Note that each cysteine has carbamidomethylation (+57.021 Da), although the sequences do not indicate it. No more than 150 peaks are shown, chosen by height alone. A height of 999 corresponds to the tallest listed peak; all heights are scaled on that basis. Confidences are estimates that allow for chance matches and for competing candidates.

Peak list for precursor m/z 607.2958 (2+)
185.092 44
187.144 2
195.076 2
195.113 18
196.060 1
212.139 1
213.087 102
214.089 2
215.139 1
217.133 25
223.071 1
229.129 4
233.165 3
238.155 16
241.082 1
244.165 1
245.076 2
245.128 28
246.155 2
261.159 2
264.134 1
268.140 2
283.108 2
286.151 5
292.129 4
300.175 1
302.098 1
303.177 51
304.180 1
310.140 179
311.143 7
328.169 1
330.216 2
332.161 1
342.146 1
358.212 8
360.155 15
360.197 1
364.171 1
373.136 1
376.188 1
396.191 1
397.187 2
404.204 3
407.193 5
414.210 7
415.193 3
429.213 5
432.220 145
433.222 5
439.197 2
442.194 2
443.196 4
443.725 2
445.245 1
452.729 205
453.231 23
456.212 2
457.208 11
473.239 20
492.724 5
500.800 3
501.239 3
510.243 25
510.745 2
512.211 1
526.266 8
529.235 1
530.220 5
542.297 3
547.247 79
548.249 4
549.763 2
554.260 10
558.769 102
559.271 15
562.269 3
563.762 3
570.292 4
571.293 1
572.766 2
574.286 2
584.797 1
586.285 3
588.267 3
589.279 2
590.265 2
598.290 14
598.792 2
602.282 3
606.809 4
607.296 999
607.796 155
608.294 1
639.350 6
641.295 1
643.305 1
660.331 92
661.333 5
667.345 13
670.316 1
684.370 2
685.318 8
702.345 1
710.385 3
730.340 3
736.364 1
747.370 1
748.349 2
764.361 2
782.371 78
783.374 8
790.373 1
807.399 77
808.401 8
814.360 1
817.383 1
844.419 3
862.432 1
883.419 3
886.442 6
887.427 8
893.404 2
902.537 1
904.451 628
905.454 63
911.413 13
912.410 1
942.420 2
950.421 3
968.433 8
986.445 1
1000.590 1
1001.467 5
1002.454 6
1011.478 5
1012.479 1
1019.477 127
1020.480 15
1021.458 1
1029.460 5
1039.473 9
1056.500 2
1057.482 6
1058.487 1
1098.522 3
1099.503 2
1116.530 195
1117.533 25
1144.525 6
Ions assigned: 185.092 is int(PD-CO); 195.113 is b2; 213.087 is int(PD); 214.089 is int(PD) isotope; 217.133 is int(PF-CO); 229.129 is y2-NH3; 233.165 is int(FI-CO); 245.076 is int(DE); 245.128 is int(PF); 246.155 is y2; 261.159 is int(FI); 286.151 is y3-NH3; 292.129 is b3-H2O; 302.098 is int(DEG); 303.177 is y3; 304.180 is y3 isotope; 310.140 is b3; 311.143 is b3 isotope; 358.212 is int(PFI); 360.155 is int(DPF); 373.136 is int(DEGA); 376.188 is int(FID); 404.204 is y7++; 407.193 is b4; 414.210 is y4-H2O; 415.193 is y4-NH3; 432.220 is y4; 433.222 is y4 isotope; 443.725 is y8-H2O++; 452.729 is y8++; 453.231 is y8++ isotope; 457.208 is int(PDPF); 473.239 is int(DPFI); 501.239 is y9-H2O++; 510.243 is y9++; 510.745 is y9++ isotope; 526.266 is a5; 529.235 is y5-H2O; 530.220 is y5-NH3; 547.247 is y5; 548.249 is y5 isotope; 549.763 is y10-H2O++; 554.260 is b5; 558.769 is y10++; 559.271 is y10++ isotope; 570.292 is int(PDPFI); 571.293 is int(PDPFI) isotope; 598.290 is precursor-H2O++; 598.792 is precursor-H2O++ isotope; 602.282 is int(PFIDE); 607.296 is precursor++; 607.796 is precursor++ isotope; 608.294 is precursor++ 2nd isotope; 639.350 is a6; 643.305 is y6-NH3; 660.331 is y6; 661.333 is y6 isotope; 667.345 is b6; 685.318 is int(PDPFID); 764.361 is b7-H2O; 782.371 is b7; 783.374 is b7 isotope; 790.373 is y7-NH3; 807.399 is y7; 808.401 is y7 isotope; 883.419 is a8; 886.442 is y8-H2O; 887.427 is y8-NH3; 893.404 is b8-H2O; 904.451 is y8; 905.454 is y8 isotope; 911.413 is b8; 912.410 is b8 isotope; 950.421 is b9-H2O; 968.433 is b9; 1001.467 is y9-H2O; 1002.454 is y9-NH3; 1011.478 is a10; 1012.479 is a10 isotope; 1019.477 is y9; 1020.480 is y9 isotope; 1021.458 is b10-H2O; 1039.473 is b10; 1098.522 is y10-H2O; 1099.503 is y10-NH3; 1116.530 is y10; 1117.533 is y10 isotope
Sequence: PPDPFIDEGAR, probability 0.99
Mods: none
Precursor error: -0.4 ppm
Explained intensity: 96%
Bonds covered: 10 of 10
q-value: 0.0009
Measured neutral mass: 1212.577 Da
Peptide ends: one end was not made by the enzyme

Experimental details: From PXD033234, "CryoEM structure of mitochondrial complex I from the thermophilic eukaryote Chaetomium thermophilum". The sample under study is from Thermochaetoides thermophila. The sample: material: purified mitochondrial complex I. The protein sample was treated with trypsin for digestion. Peptides were fragmented with HCD and the spectra were recorded on Orbitrap Fusion Lumos.